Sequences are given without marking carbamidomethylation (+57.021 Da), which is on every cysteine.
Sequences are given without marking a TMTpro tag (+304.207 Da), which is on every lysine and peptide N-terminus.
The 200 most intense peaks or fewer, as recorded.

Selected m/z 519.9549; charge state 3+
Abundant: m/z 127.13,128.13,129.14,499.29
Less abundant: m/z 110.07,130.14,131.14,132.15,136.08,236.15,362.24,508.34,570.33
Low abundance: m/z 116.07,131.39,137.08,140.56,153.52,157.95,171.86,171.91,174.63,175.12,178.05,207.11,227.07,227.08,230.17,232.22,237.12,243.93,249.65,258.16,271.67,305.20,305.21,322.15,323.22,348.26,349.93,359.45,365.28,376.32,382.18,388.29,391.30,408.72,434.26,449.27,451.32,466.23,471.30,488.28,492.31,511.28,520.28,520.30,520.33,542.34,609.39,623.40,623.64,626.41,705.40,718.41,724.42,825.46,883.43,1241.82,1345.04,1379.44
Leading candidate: GHAYTDTGK (confident)
Formula: C56[13C]14H110N14[15N]4O21; Calculated mass: 1556.8444 Da; Error: -1.0 ppm; Intensity explained: 81%; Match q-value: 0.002; Species: Rattus norvegicus; Cleavage: one end was not made by the enzyme; Residues whose order the peaks leave open: none
Annotation: 110.07 [Imm-H] | 127.13 [tag reporter] | 128.13 [tag reporter] | 129.14 [tag reporter] | 130.14 [tag reporter] | 131.14 [tag reporter] | 132.15 [tag reporter] | 136.08 [Imm-Y] | 137.08 [Imm-Y isotope] | 305.20 [y3++] | 305.21 [whole tag] | 362.24 [b1+] | 408.72 [b5-H2O++] | 451.32 [y1+] | 466.23 [b6-H2O++] | 471.30 [a2+] | 499.29 [b2+] | 508.34 [y2+] | 542.34 [a3+] | 570.33 [b3+] | 609.39 [y3+] | 724.42 [y4+] | 825.46 [y5+]

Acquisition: Derived from Rattus norvegicus. Sample details: material: primary neurons. Cleaved with trypsin. Data acquired on Orbitrap Exploris 480. Processing: isotope clusters collapsed and converted to charge 1; other peaks left as measured.